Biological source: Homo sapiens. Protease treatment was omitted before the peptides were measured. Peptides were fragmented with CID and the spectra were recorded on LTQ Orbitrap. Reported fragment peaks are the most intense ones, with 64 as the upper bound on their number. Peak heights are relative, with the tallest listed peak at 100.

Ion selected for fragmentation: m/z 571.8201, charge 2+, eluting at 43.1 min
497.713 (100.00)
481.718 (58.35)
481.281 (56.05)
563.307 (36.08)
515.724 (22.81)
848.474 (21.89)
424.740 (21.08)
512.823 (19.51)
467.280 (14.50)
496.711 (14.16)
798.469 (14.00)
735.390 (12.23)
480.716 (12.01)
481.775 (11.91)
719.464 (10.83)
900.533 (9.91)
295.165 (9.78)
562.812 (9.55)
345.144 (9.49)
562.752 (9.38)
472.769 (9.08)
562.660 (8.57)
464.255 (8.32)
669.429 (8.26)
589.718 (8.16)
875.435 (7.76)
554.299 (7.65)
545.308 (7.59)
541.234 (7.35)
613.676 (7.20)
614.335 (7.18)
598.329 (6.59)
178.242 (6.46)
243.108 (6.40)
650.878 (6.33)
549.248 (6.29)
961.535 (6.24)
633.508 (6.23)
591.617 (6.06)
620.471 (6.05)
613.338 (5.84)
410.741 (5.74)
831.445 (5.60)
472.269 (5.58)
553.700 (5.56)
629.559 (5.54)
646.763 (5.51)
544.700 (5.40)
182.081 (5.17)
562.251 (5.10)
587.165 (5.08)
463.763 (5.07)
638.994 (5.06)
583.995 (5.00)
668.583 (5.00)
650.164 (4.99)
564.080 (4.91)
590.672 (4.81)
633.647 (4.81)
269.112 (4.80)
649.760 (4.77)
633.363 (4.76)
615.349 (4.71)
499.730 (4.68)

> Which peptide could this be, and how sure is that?
1. NQKNLHILY (98%)

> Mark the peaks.
182.081 (y1+); 243.108 (b2+); 295.165 (y2+); 424.740 (b7++); 472.769 (b8-NH3++); 481.281 (b8++); 545.308 (y4+); 562.812 (p-H2O++); 563.307 (p-NH3++); 598.329 (b5+); 735.390 (b6+); 831.445 (b7-NH3+); 848.474 (b7+); 900.533 (y7+)

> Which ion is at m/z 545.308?
It is y4+ at m/z 545.308: the last 4 residues (HILY), charge 1+.

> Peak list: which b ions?
b2, b5, b6, b7 and b8.

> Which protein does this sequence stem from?
Ras association domain-containing protein 6 (RASSF6, Q6ZTQ3), residues 70 to 78.